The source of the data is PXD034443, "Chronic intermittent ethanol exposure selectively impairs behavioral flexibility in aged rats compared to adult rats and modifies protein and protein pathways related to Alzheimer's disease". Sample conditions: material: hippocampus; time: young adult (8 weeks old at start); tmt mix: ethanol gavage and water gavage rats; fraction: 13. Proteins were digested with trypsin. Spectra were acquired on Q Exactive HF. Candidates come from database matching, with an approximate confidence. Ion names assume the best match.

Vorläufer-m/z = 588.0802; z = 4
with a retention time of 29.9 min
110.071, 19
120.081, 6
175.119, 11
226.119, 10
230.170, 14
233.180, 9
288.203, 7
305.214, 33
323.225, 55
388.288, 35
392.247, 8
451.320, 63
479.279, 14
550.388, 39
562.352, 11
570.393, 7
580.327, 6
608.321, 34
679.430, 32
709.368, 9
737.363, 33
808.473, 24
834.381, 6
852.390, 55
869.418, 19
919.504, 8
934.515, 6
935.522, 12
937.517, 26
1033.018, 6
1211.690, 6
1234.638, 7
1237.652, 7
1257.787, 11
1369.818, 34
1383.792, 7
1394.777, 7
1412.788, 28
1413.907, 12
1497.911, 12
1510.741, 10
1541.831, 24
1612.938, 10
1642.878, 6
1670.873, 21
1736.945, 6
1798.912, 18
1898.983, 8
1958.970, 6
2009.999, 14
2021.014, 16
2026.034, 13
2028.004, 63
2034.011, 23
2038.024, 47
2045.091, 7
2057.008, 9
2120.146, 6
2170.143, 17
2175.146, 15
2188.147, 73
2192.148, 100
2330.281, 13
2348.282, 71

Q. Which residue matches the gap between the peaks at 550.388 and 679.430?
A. Between the peaks lies a gap of 129.042, matching glutamate (E), for which the residue mass is 129.043.

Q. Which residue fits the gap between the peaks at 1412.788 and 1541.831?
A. The interval measures 129.043 and matches glutamate (E), residue mass 129.043.

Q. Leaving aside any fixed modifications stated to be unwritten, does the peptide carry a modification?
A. Yes, as follows: a TMTpro tag on K6, a TMTpro tag on K7 and a TMTpro tag on K12.

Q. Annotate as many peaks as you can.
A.
451.32 → y1
550.39 → y2
1369.82 → y6
305.21 → intact tag
679.43 → y3
1412.79 → b7
937.52 → y5
1541.83 → b8
808.47 → y4
1670.87 → b9
919.50 → y5-H2O
1898.98 → b11
1394.78 → b7-H2O
1642.88 → a9

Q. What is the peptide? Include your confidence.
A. SSEEDK(tmtpro)K(tmtpro)EEEVK(tmtpro) (0.99)

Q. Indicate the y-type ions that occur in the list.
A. y1, y2, y3, y4, y5 and y6.

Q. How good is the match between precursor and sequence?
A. From the calculated m/z, 588.0796, an error of +1.0 ppm follows.

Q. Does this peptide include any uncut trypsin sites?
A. Total missed: 2 (after K6 and K7).

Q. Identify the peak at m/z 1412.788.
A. m/z 1412.788 = b7; the first 7 residues (SSEEDKK), charge 1+.